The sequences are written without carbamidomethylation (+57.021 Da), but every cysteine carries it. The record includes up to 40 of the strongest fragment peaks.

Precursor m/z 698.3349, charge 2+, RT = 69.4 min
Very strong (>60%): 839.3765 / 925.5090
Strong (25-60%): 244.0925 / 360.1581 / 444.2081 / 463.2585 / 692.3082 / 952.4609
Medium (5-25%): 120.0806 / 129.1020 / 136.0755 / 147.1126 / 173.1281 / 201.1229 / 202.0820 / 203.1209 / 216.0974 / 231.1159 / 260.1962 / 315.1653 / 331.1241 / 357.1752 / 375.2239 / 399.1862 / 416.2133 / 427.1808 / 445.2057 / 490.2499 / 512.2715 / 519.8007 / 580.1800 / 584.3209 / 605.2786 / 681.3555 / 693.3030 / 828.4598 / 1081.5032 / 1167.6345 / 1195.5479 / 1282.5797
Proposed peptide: ISNEIFSDDDLK [0.50] / LSNEIFSDDDLK [0.50]
The I/L forms fit the peaks equally well.
Measured neutral mass: 1394.655 Da
Identified fragments under the best match: 147.1126 = y1 +K, 260.1962 = y2 +L, 375.2239 = y3 +D, 490.2499 = y4 +D, 605.2786 = y5 +D, 692.3082 = y6 +S, 839.3765 = y7 +F, 952.4609 = y8 +I, 1081.5032 = y9 +E, 1195.5479 = y10 +N, 1282.5797 = y11 +S, 201.1229 = b2 +IS, 315.1653 = b3 +N, 444.2081 = b4 +E, 129.1020 = y1-H2O, 427.1808 = b4-NH3, 173.1281 = a2, 416.2133 = a4, 202.0820 = internal-SN, 216.0974 = internal-NE-CO, 244.0925 = internal-NE, 331.1241 = internal-SNE, 357.1752 = internal-NEI, 120.0806 = immonium F

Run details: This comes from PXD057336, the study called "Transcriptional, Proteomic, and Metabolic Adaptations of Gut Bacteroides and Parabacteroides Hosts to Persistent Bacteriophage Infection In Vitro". Protein cleavage by trypsin. The fragmentation method was HCD, and the measurements were made on Orbitrap Exploris 480.